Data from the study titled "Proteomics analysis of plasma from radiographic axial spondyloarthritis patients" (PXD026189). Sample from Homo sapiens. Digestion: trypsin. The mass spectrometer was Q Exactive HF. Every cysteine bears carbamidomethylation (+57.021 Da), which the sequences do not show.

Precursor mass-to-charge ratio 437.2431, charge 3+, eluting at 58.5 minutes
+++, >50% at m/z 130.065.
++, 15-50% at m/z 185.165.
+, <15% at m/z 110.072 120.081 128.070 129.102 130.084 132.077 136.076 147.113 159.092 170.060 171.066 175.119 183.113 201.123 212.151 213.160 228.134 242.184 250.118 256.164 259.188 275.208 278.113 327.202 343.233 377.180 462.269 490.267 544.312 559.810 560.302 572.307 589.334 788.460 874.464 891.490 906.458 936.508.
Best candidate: VLNYVDW(diox)IKK (prob. 85%)
Modified residues: dioxidation on W7; Calculated monoisotopic mass: 1308.7078 Da; Mass error: -0.2 ppm; Explained intensity: 38%; Bond coverage: 6 of 9; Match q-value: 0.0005; From protein: Complement C1r subcomponent (C1R, P00736); Location: 690-699
Explained peaks: 147.113: y1 | 275.208: y2 | 213.160: b2 | 327.202: b3 | 490.267: b4 | 589.334: b5 | 129.102: y1-H2O | 130.084: y1-NH3 | 572.307: b5-NH3 | 185.165: a2 | 462.269: a4 | 377.180: internal NYV | 136.076: immonium Y | 159.092: immonium W